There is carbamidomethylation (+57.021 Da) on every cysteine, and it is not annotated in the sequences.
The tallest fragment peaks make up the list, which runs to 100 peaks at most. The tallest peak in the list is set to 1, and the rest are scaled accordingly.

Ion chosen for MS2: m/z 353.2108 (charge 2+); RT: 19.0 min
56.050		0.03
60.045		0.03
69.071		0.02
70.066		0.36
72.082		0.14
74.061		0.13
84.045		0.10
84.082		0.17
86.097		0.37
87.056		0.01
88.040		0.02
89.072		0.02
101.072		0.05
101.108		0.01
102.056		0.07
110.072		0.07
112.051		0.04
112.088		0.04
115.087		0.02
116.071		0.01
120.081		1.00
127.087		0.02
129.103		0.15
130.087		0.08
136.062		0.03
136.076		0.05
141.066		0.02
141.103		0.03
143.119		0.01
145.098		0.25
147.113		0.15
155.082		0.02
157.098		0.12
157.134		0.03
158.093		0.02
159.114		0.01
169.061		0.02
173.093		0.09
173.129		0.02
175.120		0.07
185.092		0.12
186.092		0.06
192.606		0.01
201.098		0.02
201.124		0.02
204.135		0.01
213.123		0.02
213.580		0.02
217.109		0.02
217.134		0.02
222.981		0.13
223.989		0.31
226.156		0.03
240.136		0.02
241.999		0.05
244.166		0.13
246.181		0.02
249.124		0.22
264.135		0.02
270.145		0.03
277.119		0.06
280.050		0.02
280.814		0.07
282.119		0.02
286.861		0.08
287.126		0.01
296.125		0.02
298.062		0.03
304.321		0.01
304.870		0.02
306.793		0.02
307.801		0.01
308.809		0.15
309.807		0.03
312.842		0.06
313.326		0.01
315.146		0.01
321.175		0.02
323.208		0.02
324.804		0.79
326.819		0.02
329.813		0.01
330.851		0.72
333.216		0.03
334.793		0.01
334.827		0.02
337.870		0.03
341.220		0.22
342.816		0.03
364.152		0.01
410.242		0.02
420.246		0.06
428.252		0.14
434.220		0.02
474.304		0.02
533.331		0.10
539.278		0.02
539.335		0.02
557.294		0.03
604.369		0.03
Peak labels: S immonium (60.045); V immonium (72.082); a1 (74.061); K-NH3 immonium (84.082); L/I immonium (86.097); K immonium (101.108); y1-H2O (129.103); y1-NH3 (130.087); a2 (145.098); y1 (147.113); b2-H2O (155.082); b2 (173.093); y2 (246.181); y3 (333.216); y4 (420.246); y5 (533.331); y6 (604.369)
Candidates:
1. TALSSVK | near certain, 99%
Mods: none
Share of listed intensity explained: 22%
Protein: Cytoskeleton-associated protein 2 (CKAP2, Q8WWK9)
Position in protein: 295-301
Organism: Homo sapiens
Precursor neutral mass: 704.407 Da
Order not shown by the fragments: none

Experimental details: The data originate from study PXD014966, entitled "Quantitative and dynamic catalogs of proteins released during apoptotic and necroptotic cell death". The biological material was derived from Homo sapiens. Experimental condition: time: 3 h; method: label-free. The sample was digested using trypsin. Peptide fragmentation: HCD.